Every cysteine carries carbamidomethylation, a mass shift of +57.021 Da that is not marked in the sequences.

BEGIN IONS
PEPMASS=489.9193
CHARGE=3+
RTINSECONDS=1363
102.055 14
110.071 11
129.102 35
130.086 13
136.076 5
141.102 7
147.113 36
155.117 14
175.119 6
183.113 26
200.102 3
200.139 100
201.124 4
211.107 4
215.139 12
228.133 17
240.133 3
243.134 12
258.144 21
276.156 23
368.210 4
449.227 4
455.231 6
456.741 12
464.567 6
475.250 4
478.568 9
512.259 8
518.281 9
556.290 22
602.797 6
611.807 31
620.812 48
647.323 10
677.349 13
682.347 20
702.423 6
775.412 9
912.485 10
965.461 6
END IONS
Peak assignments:
m/z 102.055: imm E
m/z 110.071: imm H
m/z 129.102: y1-H2O
m/z 130.086: y1-NH3
m/z 147.113: y1
m/z 200.102: int AQ
m/z 200.139: a2
m/z 211.107: b2-NH3
m/z 215.139: int LE-CO
m/z 228.133: b2
m/z 243.134: int LE
m/z 258.144: y2-H2O
m/z 276.156: y2
m/z 456.741: y7²⁺
m/z 512.259: y8-NH3²⁺
m/z 518.281: y4
m/z 556.290: y9²⁺
m/z 611.807: y10-H2O²⁺
m/z 620.812: y10²⁺
m/z 647.323: y5
m/z 677.349: y11²⁺
m/z 775.412: y6
m/z 912.485: y7
Interpretation: NLEAQHKELEEK 0.99
PTMs: none
Precursor error: -0.3 ppm
Matched intensity: 78%
Bonds covered: 9 of 11
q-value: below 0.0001
Protein match: Septin-7 (SEPTIN7, Q16181)
Taxon: Homo sapiens
Measured neutral mass: 1466.736 Da

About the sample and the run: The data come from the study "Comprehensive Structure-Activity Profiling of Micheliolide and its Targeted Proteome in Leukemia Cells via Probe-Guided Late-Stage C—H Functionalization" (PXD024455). Source organism: Homo sapiens. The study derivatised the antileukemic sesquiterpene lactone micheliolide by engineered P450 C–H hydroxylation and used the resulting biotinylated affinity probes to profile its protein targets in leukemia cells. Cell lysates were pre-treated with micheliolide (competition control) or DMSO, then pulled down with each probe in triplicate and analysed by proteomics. Sample details: strain: M9-ENL1; material: cell lysate; extract: neutravidin pull-down with biotinylated micheliolide probe. Protease for the digest: trypsin. Mass spectrometer Q Exactive Plus, fragmentation HCD.